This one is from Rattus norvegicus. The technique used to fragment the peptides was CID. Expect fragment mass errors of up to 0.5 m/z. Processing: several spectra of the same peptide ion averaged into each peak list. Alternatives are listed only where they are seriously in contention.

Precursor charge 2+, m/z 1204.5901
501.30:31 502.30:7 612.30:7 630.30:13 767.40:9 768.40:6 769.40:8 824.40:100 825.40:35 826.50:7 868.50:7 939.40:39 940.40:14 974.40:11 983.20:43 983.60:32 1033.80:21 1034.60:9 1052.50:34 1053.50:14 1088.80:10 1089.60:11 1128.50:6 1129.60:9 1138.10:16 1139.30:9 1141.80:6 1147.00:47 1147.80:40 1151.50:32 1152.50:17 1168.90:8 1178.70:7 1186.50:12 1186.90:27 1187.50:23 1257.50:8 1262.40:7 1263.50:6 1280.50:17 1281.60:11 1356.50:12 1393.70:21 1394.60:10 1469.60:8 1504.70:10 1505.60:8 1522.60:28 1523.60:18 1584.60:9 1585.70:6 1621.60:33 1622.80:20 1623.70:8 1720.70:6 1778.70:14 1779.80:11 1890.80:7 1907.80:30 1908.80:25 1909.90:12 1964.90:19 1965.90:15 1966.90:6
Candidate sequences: {"DVQTPFVVELEVLDGHEPDGGR": 0.99}
PTMs: none; Bonds covered: 15 of 21; Protein match: Acyl-coenzyme A thioesterase 1 (Acot1, O88267); Residues: 97-118
Annotation: y5 (501.30), y6 (630.30), y7 (767.40), y8 (824.40), y9 (939.40), y10 (1052.50), y11 (1151.50), y12 (1280.50), y13 (1393.70), y14 (1522.60), y15 (1621.60), y16 (1720.70), y18 (1964.90), y18²⁺ (983.20), y19²⁺ (1033.80), y21²⁺ (1147.00), b10 (1128.50), b11 (1257.50), b12 (1356.50), b13 (1469.60), b14 (1584.60), b16 (1778.70), b17 (1907.80), y6-H2O (612.30), y12-H2O (1262.40), y14-H2O (1504.70), y21-H2O²⁺ (1138.10), b7-H2O (769.40), b8-H2O (868.50), b17-NH3 (1890.80), y5 isotope (502.30), y8 isotope (825.40), y9 isotope (940.40), y10 isotope (1053.50), y11 isotope (1152.50), y12 isotope (1281.60), y13 isotope (1394.60), y14-H2O isotope (1505.60), y14 isotope (1523.60), b14 isotope (1585.70), b16 isotope (1779.80), b17 isotope (1908.80), y18 isotope (1965.90)